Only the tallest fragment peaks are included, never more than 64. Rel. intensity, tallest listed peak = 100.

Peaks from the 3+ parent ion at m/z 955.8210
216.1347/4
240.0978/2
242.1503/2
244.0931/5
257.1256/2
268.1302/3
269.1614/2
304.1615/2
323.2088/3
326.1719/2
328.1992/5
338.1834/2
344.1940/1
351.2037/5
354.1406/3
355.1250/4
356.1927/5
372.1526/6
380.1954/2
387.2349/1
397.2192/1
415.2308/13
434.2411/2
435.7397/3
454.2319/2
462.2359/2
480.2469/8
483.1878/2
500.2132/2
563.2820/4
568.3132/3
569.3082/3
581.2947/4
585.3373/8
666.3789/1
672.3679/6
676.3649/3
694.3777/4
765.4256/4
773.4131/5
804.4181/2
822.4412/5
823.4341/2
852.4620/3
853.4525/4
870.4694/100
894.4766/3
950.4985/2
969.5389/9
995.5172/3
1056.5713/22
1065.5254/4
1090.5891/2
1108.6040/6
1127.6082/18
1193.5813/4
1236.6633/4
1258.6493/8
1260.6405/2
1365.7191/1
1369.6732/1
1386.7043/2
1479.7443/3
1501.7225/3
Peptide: SKAGAPGPVETIQQDQMASVPTSPAIER (confidence 0.99)
Mass error: +2.6 ppm; Share of listed intensity explained: 82%; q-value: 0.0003; Protein's organism: Nitrospira moscoviensis; Precursor neutral mass: 2864.441 Da
Matched peaks:
216.1347,b2
242.1503,internal-IQ
244.0931,internal-QD
257.1256,internal-QQ
269.1614,b3-H2O
304.1615,y2
326.1719,internal-PVE
328.1992,internal-KAGA
344.1940,b4
351.2037,internal-PGPV
372.1526,internal-QQD
387.2349,a5
397.2192,b5-H2O
415.2308,b5
435.7397,y8²⁺
454.2319,internal-PTSPA
480.2469,internal-PGPVE
500.2132,internal-QQDQ
568.3132,y5-NH3
569.3082,b7
581.2947,internal-PGPVET
585.3373,y5
672.3679,y6
765.4256,b9
773.4131,y7
852.4620,y8-H2O
853.4525,y8-NH3
870.4694,y8
894.4766,b10
969.5389,y9
995.5172,b11
1056.5713,y10
1090.5891,b12-H2O
1108.6040,b12
1127.6082,y11
1236.6633,b13
1258.6493,y12
1369.6732,y13-NH3
1386.7043,y13
1479.7443,b15
1501.7225,y14

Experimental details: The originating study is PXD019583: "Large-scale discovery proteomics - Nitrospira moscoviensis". Sample species: Nitrospira moscoviensis. The protein sample was treated with trypsin for digestion. Acquired on Q Exactive.